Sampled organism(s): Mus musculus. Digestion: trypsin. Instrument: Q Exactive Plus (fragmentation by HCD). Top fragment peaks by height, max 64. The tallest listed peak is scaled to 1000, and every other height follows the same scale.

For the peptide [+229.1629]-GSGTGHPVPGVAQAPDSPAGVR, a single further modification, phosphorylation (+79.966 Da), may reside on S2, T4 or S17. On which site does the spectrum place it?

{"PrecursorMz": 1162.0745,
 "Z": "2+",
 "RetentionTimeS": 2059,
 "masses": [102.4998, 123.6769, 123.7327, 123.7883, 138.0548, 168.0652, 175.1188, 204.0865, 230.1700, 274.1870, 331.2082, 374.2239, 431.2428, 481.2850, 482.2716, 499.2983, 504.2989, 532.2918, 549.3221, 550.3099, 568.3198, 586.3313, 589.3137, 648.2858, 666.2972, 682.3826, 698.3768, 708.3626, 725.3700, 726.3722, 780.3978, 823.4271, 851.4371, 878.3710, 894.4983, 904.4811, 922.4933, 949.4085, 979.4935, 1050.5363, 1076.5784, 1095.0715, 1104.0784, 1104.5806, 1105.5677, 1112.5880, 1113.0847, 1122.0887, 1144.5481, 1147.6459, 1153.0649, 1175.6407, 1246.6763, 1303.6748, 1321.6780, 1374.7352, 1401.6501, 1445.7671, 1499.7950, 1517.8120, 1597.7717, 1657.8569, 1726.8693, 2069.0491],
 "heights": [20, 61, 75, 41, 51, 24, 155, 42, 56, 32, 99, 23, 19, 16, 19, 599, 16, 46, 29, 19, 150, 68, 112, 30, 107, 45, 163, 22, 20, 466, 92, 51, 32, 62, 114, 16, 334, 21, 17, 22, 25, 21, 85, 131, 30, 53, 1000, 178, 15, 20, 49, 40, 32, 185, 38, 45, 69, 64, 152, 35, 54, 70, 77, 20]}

For b5+ at 589.3137, b6+ at 726.3722 and b8+ at 922.4933, S17 gives a match and placement on T4 gives none. Evidence: b5+ at 589.3137, b6+ at 726.3722 and b8+ at 922.4933. Fits S17. Does not fit S2. The location is S17: [+229.1629]-GSGTGHPVPGVAQAPDS[+79.9663]PAGVR.

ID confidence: firm
Assignments: 175.1188 [y1+] | 274.1870 [y2+] | 331.2082 [y3+] | 499.2983 [y5+] | 666.2972 [y6+] | 878.3710 [y8+] | 949.4085 [y9+] | 1401.6501 [y14+] | 1597.7717 [y16+] | 374.2239 [b2+] | 431.2428 [b3+] | 532.2918 [b4+] | 589.3137 [b5+] | 726.3722 [b6+] | 823.4271 [b7+] | 922.4933 [b8+] | 1175.6407 [b11+] | 1246.6763 [b12+] | 1374.7352 [b13+] | 1445.7671 [b14+] | 1657.8569 [b16+] | 482.2716 [y5-NH3+] | 568.3198 [y6-H3PO4+] | 648.2858 [y6-H2O+] | 780.3978 [y8-H3PO4+] | 851.4371 [y9-H3PO4+] | 979.4935 [y10-H3PO4+] | 1050.5363 [y11-H3PO4+] | 1303.6748 [y14-H3PO4+] | 1499.7950 [y16-H3PO4+] | 708.3626 [b6-H2O+] | 904.4811 [b8-H2O+] | 1726.8693 [b17-H3PO4+] | 504.2989 [a4+] | 698.3768 [a6+] | 894.4983 [a8+] | 1147.6459 [a11+] | 1113.0847 [p-H3PO4++] | 1153.0649 [p-H2O++] | 230.1700 [tag ion]